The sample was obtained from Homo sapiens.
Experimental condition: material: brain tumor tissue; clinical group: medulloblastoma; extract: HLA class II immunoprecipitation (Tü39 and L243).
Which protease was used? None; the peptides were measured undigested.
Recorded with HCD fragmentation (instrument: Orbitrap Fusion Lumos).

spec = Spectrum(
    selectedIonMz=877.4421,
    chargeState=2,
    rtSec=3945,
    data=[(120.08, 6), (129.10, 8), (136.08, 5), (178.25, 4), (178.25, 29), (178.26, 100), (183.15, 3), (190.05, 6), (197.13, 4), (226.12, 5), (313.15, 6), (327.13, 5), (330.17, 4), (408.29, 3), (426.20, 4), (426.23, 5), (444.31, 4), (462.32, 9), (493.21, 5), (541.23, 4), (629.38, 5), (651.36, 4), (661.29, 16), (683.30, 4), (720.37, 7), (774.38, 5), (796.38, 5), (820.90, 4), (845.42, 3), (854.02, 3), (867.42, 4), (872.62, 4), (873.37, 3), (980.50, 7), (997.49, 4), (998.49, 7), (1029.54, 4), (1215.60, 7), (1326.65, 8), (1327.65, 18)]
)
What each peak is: 493.21 -> y4 | 661.29 -> y6 +PA | 774.38 -> y7 +L | 845.42 -> y8 +A | 1029.54 -> y10 +AL | 1215.60 -> y12 +DA | 820.90 -> y16(2+) | 796.38 -> b8 | 980.50 -> b10 +LA | 183.15 -> a2 | 136.08 -> imm(Y)
Ranking:
#1 IPDNVDAALALPAHSYS [99%]
Modified residues: none
Chemical formula: C78H120N20O26
Matched intensity: 19%
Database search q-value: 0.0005
Protein's organism: Homo sapiens
Measured neutral mass: 1752.870 Da
Probable second peptide in the scan: SPQLPQAFYPVGHPVD (2+), giving 313.15 -> b3 | 330.17 -> y3 | 426.23 -> b4 | 720.37 -> y7 | 1326.65 -> y12